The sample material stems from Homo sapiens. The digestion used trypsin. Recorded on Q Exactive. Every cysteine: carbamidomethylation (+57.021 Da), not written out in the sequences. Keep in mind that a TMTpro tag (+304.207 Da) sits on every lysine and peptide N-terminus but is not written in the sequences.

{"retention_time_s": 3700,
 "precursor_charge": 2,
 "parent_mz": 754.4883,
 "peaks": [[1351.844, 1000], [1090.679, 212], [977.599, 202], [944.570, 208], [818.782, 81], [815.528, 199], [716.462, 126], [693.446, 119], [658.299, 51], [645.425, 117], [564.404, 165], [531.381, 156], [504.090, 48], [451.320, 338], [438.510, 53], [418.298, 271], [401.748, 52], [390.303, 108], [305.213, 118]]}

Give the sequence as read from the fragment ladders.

In neutral form, the 2+ precursor at m/z 754.4883 has a mass of 1506.962 Da.

y ladder (C-terminus first), start = water + proton (19.018):
y1 451.320: +432.302 = K(+304.21)
y2 564.404: +113.084 = L/I
y3 693.446: +129.042 = E
y(n) 977.599: +284.153 = a gap that fits Q + R (order open)
y(n) 1090.679: +113.080 = L/I
Interval from the last y ion to the full peptide (MH+): 417.29 = L/I with the terminal +304.21

From a start of one proton (1.007), the b ions read from the N-terminal end:
b1 418.298: +417.291 = L/I with the terminal +304.21
b2 531.381: +113.083 = L/I
b3 645.425: +114.044 = N
b4 716.462: +71.037 = A
b5 815.528: +99.066 = V
b6 944.570: +129.042 = E
Last b ion to MH+ minus water: 545.39 = a gap that fits K(+304.21) + L/I (order open)

The spectrum is assigned to LINAVELK, calculated mass 1506.963 Da. The masses do not tell L from I, so that choice is not read from the ladders.

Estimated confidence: 0.99
Fragment ions: 451.320 [y1]; 564.404 [y2]; 693.446 [y3]; 977.599 [y6]; 1090.679 [y7]; 418.298 [b1]; 531.381 [b2]; 645.425 [b3]; 716.462 [b4]; 815.528 [b5]; 944.570 [b6]; 390.303 [a1]; 305.213 [intact tag]